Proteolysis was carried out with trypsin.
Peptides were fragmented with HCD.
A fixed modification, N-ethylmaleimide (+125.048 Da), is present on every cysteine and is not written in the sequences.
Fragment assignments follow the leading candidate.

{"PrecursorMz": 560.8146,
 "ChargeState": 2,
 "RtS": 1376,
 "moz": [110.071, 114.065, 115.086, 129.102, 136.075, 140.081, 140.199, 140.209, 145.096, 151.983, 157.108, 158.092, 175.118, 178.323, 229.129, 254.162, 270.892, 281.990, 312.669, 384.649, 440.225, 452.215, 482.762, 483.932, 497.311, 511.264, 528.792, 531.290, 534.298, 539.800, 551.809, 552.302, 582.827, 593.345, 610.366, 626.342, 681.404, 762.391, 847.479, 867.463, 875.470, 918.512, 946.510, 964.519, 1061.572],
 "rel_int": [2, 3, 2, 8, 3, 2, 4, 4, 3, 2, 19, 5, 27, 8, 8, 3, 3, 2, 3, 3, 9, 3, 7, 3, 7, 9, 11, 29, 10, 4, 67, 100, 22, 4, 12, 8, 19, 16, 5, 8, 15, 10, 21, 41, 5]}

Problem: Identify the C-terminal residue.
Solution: Arginine, written R.

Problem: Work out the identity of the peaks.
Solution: 175.118: y1 +R; 610.366: y6; 681.404: y7 +A; 867.463: y9 +GE; 964.519: y10 +P; 482.762: y10^2; 254.162: b2 +RP; 440.225: b4 +GE; 511.264: b5 +A; 762.391: b8 +PPG; 875.470: b9 +I; 946.510: b10 +A; 157.108: y1-18; 158.092: y1-17; 229.129: y2-17; 593.345: y6-17; 847.479: a9; 918.512: a10; 551.809: parent-18^2; 552.302: parent-17^2; 452.215: int. PGEAP

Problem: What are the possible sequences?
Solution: RPGEAPPGIAR
Estimated confidence: 99%

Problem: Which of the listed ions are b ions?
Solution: b2, b4, b5, b8, b9 and b10.